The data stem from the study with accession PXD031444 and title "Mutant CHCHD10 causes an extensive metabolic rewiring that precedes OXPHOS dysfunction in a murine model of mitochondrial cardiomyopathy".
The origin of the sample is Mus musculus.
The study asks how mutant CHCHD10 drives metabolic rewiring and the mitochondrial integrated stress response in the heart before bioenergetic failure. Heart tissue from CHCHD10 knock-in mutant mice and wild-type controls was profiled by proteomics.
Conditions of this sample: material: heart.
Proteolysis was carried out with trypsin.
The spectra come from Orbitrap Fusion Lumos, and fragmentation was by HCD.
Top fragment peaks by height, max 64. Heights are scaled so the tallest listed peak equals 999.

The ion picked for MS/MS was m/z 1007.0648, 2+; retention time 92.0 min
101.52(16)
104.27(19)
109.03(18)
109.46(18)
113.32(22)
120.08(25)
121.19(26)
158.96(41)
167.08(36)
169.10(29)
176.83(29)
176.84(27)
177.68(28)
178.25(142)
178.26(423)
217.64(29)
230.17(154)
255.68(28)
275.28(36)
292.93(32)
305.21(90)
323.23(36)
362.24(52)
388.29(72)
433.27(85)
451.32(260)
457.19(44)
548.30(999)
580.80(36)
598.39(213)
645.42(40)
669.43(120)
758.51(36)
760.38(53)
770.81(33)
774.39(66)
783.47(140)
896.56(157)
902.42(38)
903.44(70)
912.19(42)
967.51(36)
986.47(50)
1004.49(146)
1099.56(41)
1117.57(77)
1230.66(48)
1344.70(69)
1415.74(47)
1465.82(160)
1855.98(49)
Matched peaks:
* 451.32 = y1
* 598.39 = y2
* 669.43 = y3
* 783.47 = y4
* 896.56 = y5
* 1465.82 = y10
* 362.24 = b1
* 433.27 = b2
* 548.30 = b3
* 774.39 = b5
* 903.44 = b6
* 1004.49 = b7
* 1117.57 = b8
* 1230.66 = b9
* 1344.70 = b10
* 1415.74 = b11
* 986.47 = b7-H2O
* 1099.56 = b8-H2O
* 457.19 = internal-PEET
* 120.08 = imm. F
* 305.21 = intact tag
Leading candidate: [+304.2071]-GADPEETILNAFK[+304.2071]
Reliability: 99%
Calculated mass: 2012.1076 Da
Intensity explained: 65%
Bonds covered: 11 of 12
Source protein: Myosin regulatory light chain 2, ventricular/cardiac muscle isoform (Myl2, P51667)
Protein's organism: Mus musculus
Neutral mass: 2012.115 Da
Order not shown by the fragments: P4-E5